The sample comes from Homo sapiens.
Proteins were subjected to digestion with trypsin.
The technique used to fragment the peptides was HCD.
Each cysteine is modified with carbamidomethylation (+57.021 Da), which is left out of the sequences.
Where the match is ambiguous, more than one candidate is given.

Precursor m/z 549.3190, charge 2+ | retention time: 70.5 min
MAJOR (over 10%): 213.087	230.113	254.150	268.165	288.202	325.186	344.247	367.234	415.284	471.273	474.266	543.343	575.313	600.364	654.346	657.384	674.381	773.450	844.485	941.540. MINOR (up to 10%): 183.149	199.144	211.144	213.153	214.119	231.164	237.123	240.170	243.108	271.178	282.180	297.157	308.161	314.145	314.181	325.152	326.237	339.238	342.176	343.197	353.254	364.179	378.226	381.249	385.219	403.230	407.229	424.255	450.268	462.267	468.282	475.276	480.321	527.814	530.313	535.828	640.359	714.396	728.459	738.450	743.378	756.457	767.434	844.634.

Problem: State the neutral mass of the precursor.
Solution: Mass (neutral) 1096.623 Da, computed as (m/z − 1.00728) × 2.

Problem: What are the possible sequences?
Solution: [Carbamyl]-LPAVVTADLR
P(correct): 99%
Not ruled out: none found

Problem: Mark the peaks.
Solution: 674.381 [y6+], 773.450 [y7+], 288.202 [y2+], 471.273 [y9++], 575.313 [y5+], 268.165 [internal PAV], 844.485 [y8+], 941.540 [y9+], 325.186 [b3+], 367.234 [internal PAVV], 254.150 [b2+], 474.266 [y4+], 424.255 [b4+], 468.282 [internal PAVVT], 403.230 [y3+], 462.267 [y9-H2O++], 271.178 [y2-NH3+], 385.219 [y3-H2O+], 199.144 [internal VV], 378.226 [y7-H2O++]

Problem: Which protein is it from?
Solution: Electron transfer flavoprotein subunit beta (ETFB, P38117), residues 177 to 186.

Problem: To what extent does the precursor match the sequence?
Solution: Error -0.6 ppm vs. calculated m/z 549.3193.

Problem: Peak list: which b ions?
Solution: b2, b3 and b4.